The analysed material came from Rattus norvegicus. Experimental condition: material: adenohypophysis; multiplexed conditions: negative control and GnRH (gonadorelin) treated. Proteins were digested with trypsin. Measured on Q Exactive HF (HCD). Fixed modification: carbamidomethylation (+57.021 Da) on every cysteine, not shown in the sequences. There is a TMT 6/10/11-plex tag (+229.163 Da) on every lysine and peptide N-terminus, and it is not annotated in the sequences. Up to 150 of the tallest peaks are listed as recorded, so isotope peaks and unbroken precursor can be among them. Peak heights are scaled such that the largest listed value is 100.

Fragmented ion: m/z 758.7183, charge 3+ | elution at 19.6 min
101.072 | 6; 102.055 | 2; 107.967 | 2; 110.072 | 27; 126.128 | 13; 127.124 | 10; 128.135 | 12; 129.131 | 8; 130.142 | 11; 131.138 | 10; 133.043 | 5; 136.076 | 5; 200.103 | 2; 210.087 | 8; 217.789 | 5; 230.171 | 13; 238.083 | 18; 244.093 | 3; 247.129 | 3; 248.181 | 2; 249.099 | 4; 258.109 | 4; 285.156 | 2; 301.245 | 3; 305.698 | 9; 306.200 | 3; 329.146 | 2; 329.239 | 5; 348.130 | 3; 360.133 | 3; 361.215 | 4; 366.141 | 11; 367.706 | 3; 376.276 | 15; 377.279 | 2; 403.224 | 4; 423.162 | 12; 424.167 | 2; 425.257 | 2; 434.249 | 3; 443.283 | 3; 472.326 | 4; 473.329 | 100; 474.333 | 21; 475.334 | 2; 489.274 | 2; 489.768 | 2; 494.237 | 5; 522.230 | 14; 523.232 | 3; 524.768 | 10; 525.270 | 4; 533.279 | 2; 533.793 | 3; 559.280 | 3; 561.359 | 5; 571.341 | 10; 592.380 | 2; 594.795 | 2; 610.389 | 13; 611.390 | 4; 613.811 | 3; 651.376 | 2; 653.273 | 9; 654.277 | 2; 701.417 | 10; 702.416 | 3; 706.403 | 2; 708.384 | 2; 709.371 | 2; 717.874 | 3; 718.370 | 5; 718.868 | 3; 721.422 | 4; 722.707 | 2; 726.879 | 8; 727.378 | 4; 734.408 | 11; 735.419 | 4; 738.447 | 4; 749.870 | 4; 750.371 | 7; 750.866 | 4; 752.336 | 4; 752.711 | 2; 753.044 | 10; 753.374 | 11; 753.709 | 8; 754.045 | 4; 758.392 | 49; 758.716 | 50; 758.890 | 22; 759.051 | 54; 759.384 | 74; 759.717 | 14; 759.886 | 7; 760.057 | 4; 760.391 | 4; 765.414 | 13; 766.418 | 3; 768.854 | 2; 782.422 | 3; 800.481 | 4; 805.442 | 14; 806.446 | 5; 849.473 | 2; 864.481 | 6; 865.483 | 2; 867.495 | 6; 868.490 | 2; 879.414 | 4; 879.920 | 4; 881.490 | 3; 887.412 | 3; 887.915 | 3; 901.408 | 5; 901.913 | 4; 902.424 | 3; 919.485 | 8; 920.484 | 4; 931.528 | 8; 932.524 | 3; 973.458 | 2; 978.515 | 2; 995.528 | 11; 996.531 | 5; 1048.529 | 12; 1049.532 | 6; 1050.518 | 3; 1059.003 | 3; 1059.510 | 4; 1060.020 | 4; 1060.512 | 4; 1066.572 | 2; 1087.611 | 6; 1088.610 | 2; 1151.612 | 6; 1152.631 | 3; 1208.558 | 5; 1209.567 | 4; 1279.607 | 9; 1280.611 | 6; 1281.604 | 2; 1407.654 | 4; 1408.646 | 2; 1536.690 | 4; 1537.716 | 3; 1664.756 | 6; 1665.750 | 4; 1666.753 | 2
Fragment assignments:
imm. Q	101.072
imm. E	102.055
imm. H	110.072
reporter	126.128
reporter	127.124
reporter	128.135
reporter	129.131
reporter	130.142
reporter	131.138
imm. C(cam)	133.043
imm. Y	136.076
internal AQ	200.103
whole tag	230.171
internal NE	244.093
internal QE	258.109
a1	301.245
y3^2+	305.698
y3^2+ 13C	306.200
internal AQE	329.146
b1	329.239
internal CAQ	360.133
y4-NH3^2+	361.215
y1	376.276
y1 13C	377.279
y5^2+	434.249
b2	443.283
y2	473.329
y2 13C	474.333
y2 13C2	475.334
y6-H2O^2+	489.274
y6-NH3^2+	489.768
y7^2+	533.793
b3	571.341
y3-H2O	592.380
y3	610.389
y3 13C	611.390
y8^2+	613.811
y4-NH3	721.422
b4	734.408
y4	738.447
precursor-H2O^3+	752.711
precursor-NH3^3+	753.044
precursor-NH3^3+ 13C	753.374
precursor-NH3^3+ 13C2	753.709
precursor-NH3^3+ 13C3	754.045
precursor^3+	758.716
precursor^3+ 13C	759.051
precursor^3+ 13C2	759.384
precursor^3+ 13C3	759.717
b5	805.442
b5 13C	806.446
y5-H2O	849.473
y5	867.495
y5 13C	868.490
b13^2+	901.408
b13^2+ 13C	901.913
b6	919.485
b6 13C	920.484
y14^2+	973.458
y6-NH3	978.515
b7	1048.529
b7 13C	1049.532
b8	1208.558
b8 13C	1209.567
b9	1279.607
b9 13C	1280.611
b9 13C2	1281.604
b10	1407.654
b10 13C	1408.646
b11	1536.690
b12	1664.756
b12 13C	1665.750
b12 13C2	1666.753
Sequence: VNQYANECAQEQHPK
Confidence in the match: 0.99
Formula: C91[13C]8H154N26[15N]2O31S; Calculated monoisotopic mass: 2273.1265 Da; Mass error: +2.9 ppm; Matched intensity: 63%; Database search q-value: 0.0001; Protein match: Spectrin alpha chain, erythrocytic 1 (Spta1, D4A678); Position in protein: 215-229; Taxon: Rattus norvegicus; Precursor neutral mass: 2273.133 Da; Stretches of unproven order: none